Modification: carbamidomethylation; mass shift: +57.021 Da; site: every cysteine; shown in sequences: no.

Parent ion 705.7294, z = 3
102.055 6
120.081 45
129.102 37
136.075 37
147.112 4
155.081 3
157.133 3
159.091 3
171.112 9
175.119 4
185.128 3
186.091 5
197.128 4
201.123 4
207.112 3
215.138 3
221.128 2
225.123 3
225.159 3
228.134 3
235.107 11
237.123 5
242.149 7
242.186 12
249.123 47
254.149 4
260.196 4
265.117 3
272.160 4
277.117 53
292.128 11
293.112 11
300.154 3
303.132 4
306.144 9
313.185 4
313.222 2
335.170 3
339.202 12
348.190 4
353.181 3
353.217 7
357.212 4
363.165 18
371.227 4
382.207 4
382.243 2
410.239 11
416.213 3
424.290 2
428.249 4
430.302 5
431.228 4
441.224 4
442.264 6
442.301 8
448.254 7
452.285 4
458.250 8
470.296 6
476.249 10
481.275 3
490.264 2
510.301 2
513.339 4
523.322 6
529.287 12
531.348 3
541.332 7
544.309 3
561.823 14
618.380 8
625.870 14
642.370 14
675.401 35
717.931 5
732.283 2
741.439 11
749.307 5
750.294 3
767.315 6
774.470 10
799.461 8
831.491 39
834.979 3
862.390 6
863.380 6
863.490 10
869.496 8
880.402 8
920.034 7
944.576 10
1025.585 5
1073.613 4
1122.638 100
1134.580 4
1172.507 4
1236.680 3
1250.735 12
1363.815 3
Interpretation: FELGAYALKPGVQVIAPWR, probability 99%
Formula: C102H155N25O24; Calculated mass: 2114.1677 Da; Cleavages seen: 15 of 18; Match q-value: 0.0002; Precursor neutral mass: 2114.166 Da; Order not shown by the fragments: F1-E2, G11-V12, P17-W18
Identified fragments: 1122.638 y10 | 277.117 b2 | 249.123 a2 | 120.081 immonium F | 136.075 immonium Y | 363.165 int(GAYA) | 625.870 y11^2 | 561.823 y10^2 | 642.370 y5 | 529.287 y4 | 242.186 int(LK) | 1250.735 y11 | 235.107 int(AY) | 292.128 int(GAY) | 741.439 y6 | 863.490 y16^2 | 171.112 int(LG) | 306.144 int(AYA) | 869.496 y7 | 458.250 y3 | 799.461 y14^2 | 242.149 int(LGA) | 920.034 y17^2 | 102.055 immonium E | 1025.585 y9 | 717.931 y13^2 | 175.119 y1 | 348.190 int(YAL) | 371.227 y6^2 | 382.207 int(PGVQ) | 441.224 y3-17 | 254.149 int(PGV) | 207.112 int(AY-28) | 834.979 y15^2 | 185.128 int(AL) | 159.091 immonium W | 157.133 int(AL-28) | 228.134 int(VQ) | 481.275 int(PGVQV) | 155.081 int(PG) | 300.154 int(ELG) | 1363.815 y12 | 382.243 int(KPGV) | 313.222 int(ALK)

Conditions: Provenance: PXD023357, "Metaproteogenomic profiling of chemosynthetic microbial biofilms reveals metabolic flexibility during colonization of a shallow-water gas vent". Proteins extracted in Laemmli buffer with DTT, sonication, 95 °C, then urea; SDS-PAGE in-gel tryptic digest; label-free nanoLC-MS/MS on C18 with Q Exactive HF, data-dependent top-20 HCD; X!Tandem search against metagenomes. Conditions of this sample: organism: microbial mat metagenome (Epsilon- and Gammaproteobacteria); material: filamentous microbial biofilm; setting: shallow-water marine gas vent, about 3 m depth; extract: total protein, Laemmli buffer and urea, in-gel trypsin digest; method: label-free nanoLC-MS/MS, C18, Q Exactive HF, data-dependent acquisition. Proteins were proteolysed with trypsin.